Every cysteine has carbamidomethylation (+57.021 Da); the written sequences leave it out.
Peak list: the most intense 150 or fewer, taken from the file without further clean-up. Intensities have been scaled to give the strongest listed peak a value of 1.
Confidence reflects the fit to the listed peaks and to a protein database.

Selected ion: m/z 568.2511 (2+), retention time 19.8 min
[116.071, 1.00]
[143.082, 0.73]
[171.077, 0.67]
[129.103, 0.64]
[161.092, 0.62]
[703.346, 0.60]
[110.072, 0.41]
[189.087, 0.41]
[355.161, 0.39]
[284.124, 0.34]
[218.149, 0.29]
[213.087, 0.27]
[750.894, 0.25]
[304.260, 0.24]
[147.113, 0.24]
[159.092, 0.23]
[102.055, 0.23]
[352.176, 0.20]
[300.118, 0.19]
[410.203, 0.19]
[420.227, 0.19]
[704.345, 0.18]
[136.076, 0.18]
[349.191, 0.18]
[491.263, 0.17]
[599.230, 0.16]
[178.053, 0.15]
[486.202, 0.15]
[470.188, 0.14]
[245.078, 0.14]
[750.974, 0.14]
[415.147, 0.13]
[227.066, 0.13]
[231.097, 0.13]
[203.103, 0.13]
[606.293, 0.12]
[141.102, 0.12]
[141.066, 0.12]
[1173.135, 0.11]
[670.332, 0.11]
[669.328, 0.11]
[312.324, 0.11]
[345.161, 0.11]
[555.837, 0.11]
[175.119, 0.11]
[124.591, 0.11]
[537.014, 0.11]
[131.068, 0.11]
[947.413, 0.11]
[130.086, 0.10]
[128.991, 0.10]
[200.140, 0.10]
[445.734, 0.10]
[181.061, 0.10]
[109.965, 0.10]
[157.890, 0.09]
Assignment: STEDPDAAMAK
ID confidence: 99%
Modifications: none; Theoretical neutral mass: 1134.4863 Da; Precursor mass error: +1.2 ppm; Share of listed intensity explained: 50%; Residues whose order the peaks leave open: S1-T2, E3-D4
Explained peaks:
102.055: imm. E
129.103: y1-H2O
130.086: y1-NH3
147.113: y1
161.092: a2
171.077: b2-H2O
189.087: b2
200.140: y2-H2O
218.149: y2
284.124: internal PDA
300.118: b3-H2O
345.161: internal AAMA
349.191: y3
352.176: y7(2+)
355.161: internal PDAA
415.147: b4-H2O
420.227: y4
486.202: internal PDAAM
491.263: y5
606.293: y6
703.346: y7
704.345: y7 iso1
947.413: y9

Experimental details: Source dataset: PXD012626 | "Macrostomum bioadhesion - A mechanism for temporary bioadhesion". The biological source of the sample is Macrostomum lignano. Recorded for this sample: strain: DV1. Digestion enzyme: trypsin. Instrument: Q Exactive (fragmentation by HCD).